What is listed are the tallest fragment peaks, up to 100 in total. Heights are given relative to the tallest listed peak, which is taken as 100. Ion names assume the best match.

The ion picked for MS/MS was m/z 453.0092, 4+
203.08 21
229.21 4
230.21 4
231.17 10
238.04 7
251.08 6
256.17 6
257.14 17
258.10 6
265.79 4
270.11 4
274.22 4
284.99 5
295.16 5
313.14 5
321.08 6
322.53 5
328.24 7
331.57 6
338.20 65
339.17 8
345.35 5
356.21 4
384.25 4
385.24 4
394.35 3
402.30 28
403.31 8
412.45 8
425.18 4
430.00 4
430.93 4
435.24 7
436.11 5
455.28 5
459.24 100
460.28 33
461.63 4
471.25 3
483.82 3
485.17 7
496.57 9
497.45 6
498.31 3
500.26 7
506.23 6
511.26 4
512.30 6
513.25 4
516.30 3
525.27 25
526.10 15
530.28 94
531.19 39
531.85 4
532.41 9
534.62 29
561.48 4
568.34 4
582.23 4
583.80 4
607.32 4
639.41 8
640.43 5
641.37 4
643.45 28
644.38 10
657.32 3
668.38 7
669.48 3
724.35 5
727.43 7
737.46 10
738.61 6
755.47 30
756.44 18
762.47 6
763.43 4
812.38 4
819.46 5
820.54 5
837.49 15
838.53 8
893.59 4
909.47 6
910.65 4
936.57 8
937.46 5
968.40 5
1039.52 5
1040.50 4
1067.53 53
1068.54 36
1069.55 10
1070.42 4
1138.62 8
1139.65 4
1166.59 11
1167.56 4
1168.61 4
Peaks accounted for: y2 at 274.22, y4 at 402.30, y5 at 459.24, y6 at 530.28, y7 at 643.45, b2 at 231.17, b4 at 500.26, b6 at 668.38, b7 at 755.47, b9 at 909.47, b9++ at 455.28, b11 at 1067.53, b11++ at 534.62, b12 at 1166.59, b12++ at 583.80, y2-H2O at 256.17, y2-NH3 at 257.14, y3-NH3 at 328.24, y4-H2O at 384.25, y6-H2O at 512.30, b7-H2O at 737.46, b11-H2O++ at 525.27, a2 at 203.08, y4 iso1 at 403.31, y5 iso1 at 460.28, y6 iso1 at 531.19, y7 iso1 at 644.38, b6 iso1 at 669.48, b7 iso1 at 756.44, b9 iso1 at 910.65, b11 iso1 at 1068.54, b12 iso1 at 1167.56
Likeliest peptide: VMLRPASPGTGVIAGGAVR (99%)
Molecular formula: C78H137N25O22S; Precursor error: -0.8 ppm; Explained intensity: 61%; Bond coverage: 11 of 18; Order not shown by the fragments: V1-M2, L3-R4, P5-A6, P8-G9, T10-G11, G16-A17, V18-R19

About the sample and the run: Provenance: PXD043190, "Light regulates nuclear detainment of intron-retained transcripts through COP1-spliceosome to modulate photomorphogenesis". Species sampled: Arabidopsis thaliana. Recorded for this sample: genotype: DCS6 overexpression (YFP tag); treatment: immunoprecipitation bait DCS6 (YFP tag). Proteins were cut into peptides with trypsin. MS instrument: Orbitrap Fusion | fragmentation: HCD. MS2 resolution: low (0.5 m/z tolerance).